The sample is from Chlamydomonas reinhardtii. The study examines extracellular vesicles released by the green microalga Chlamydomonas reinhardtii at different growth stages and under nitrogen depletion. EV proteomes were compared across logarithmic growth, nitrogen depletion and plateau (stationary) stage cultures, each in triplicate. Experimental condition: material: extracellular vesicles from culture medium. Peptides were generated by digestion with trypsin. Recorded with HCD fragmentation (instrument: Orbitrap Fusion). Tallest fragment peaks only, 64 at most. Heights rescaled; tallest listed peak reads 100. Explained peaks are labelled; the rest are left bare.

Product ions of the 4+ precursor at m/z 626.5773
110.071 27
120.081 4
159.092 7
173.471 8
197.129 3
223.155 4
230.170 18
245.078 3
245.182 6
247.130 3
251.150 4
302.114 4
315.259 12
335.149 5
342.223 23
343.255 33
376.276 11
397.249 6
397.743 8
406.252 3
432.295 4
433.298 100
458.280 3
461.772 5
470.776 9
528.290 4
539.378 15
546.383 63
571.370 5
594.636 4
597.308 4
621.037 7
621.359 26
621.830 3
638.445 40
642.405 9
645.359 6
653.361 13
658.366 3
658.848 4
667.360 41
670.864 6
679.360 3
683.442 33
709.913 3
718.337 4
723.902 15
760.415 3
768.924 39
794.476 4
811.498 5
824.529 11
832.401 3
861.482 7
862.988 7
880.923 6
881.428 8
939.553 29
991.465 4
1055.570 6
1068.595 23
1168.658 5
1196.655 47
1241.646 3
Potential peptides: unknown
Neutral mass: 2502.280 Da